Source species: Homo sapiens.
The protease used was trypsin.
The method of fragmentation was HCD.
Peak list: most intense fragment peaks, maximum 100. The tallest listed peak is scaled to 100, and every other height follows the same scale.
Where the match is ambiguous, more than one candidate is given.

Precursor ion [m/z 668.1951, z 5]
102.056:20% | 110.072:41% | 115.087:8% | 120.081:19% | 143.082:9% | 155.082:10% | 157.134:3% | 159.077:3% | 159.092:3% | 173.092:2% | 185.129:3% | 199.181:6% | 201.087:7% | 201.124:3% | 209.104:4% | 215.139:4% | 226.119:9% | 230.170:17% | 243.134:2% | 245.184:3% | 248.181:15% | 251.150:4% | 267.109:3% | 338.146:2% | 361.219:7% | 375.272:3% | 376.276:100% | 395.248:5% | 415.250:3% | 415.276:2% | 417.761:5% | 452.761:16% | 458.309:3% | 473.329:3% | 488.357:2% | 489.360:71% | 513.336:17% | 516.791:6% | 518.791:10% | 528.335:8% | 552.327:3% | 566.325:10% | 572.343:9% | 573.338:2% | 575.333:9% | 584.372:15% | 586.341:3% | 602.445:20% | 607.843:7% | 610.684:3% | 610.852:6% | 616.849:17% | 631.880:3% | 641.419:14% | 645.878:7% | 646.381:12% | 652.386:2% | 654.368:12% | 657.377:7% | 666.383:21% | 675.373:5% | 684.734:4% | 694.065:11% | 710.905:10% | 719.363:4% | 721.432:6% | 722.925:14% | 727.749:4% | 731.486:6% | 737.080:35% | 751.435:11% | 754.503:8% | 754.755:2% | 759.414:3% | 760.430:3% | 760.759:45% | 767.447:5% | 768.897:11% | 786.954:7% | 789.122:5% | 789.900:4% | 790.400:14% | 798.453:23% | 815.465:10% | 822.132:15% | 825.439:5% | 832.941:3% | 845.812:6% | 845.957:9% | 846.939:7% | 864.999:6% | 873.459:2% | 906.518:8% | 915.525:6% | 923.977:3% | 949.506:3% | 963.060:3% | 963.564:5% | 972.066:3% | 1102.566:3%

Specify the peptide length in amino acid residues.
Peptide length = 26 residues.

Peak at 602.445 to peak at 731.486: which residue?
Taking the difference yields 129.041, in agreement with glutamate (E), residue mass 129.043.

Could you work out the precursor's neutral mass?
Evaluating 5 × (m/z − 1.00728) gives 3335.939 Da.

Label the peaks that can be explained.
376.276: y1+; 489.360: y2+; 245.184: y2++; 602.445: y3+; 731.486: y4+; 395.248: b3++; 452.761: b4++; 516.791: b5++; 566.325: b6++; 616.849: b7++; 666.383: b8++; 722.925: b9++; 751.435: b10++; 786.954: b11++; 815.465: b12++; 864.999: b13++; 915.525: b14++; 972.066: b15++; 694.065: b16+++; 737.080: b17+++; 760.759: b18+++; 798.453: b19+++; 822.132: b20+++; 845.812: b21+++; 607.843: b7-H2O++; 657.377: b8-H2O++; 906.518: b14-H2O++; 963.060: b15-H2O++; 115.087: internal AA-CO; 143.082: internal AA; 157.134: internal AL-CO; 173.092: internal EA-CO; 185.129: internal AL; 201.087: internal EA; 201.124: internal VT; 215.139: internal TL; 243.134: internal EL; 251.150: internal LH; 267.109: internal HE; 338.146: internal HEA; 102.056: imm. E; 110.072: imm. H; 230.170: whole tag; 963.564: b15-H2O++ isotope

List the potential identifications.
(tmt)-SK(tmt)DDQVTVIGAGVTLHEALAAAELLK(tmt)
How sure: 0.99